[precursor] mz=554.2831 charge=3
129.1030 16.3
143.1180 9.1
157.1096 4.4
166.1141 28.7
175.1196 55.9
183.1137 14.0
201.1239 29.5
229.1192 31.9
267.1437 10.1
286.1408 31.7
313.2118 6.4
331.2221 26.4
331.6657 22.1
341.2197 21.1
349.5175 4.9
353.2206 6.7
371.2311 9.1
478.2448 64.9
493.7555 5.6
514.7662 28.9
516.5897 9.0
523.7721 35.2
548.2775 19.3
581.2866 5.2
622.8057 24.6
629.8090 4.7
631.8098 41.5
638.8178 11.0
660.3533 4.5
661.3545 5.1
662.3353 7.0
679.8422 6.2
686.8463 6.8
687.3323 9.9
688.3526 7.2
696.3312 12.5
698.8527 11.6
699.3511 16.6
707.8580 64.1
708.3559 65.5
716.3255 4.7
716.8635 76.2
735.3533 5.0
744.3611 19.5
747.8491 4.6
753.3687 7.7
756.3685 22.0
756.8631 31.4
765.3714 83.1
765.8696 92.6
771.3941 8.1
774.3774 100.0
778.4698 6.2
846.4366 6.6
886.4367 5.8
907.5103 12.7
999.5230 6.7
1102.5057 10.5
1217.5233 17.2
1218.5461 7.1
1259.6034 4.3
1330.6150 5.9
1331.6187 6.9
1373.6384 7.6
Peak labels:
mz,ion
175.12,y1
331.22,y2
166.11,y2^2+
267.14,y4^2+
331.67,y5^2+
523.77,y8^2+
581.29,y9^2+
631.81,y10^2+
688.35,y11^2+
716.86,y12^2+
478.24,y12^3+
774.38,y13^2+
516.59,y13^3+
229.12,b2
286.14,b3
999.52,b9
1330.62,b12
157.11,y1-H2O
313.21,y2-H2O
514.77,y8-H2O^2+
622.81,y10-H2O^2+
679.84,y11-NH3^2+
707.86,y12-H2O^2+
708.36,y12-NH3^2+
765.37,y13-H2O^2+
765.87,y13-NH3^2+
735.35,b13-NH3^2+
201.12,a2
548.28,prec-H2O^3+
1331.62,b12 isotope
Call: IDGITDLRDESDRR
P(correct): 99%
Elemental formula: C66H113N23O27
Calculated monoisotopic mass: 1659.8176 Da
Matched intensity: 74%
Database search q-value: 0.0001
Order taken from the database: L7-D9, S11-D12

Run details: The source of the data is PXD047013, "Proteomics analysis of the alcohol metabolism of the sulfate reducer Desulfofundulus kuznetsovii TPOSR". The specimen is from Desulfofundulus sp. TPOSR. Sample details: strain: TPOSR (DSM 110707); genome: GCF_011393055.1; material: cells; treatment: lactate (20 mM) as electron donor; time: mid-exponential phase. The digest was prepared with trypsin. Fragment spectra were generated by HCD and measured on Orbitrap Exploris 480.